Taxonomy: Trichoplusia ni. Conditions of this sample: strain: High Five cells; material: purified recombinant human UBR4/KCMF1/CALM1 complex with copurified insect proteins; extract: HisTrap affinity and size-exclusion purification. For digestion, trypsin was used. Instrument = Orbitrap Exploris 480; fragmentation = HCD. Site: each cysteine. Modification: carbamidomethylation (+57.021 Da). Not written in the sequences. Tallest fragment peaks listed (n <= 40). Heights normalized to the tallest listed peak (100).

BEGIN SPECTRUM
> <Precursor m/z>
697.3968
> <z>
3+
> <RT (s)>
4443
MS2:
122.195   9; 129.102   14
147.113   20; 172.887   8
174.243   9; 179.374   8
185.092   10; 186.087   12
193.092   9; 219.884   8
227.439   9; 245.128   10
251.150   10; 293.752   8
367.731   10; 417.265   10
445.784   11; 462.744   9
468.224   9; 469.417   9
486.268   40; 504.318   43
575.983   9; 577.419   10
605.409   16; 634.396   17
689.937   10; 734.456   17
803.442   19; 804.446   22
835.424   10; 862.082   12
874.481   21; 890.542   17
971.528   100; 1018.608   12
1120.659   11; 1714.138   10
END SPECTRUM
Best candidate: KLHIIEVGQTPAGNQPFLK (confidence 99%)
Chemical formula: C96H156N26O26
Bond coverage: 10 of 18
Taxon: Trichoplusia ni
Neutral mass: 2089.169 Da
Peptide ends: one end was not made by the enzyme
Residues whose order the peaks leave open: K1-I5, G13-Q15, P16-L18
Ion assignments: y1-H2O (129.102), y1 (147.113), internal GQ (186.087), internal PF (245.128), internal LH (251.150), b6++ (367.731), b7++ (417.265), y9++ (486.268), y4 (504.318), a5 (577.419), b5 (605.409), b6 (734.456), y7 (803.442), y8 (874.481), b8 (890.542), y9 (971.528), b9 (1018.608)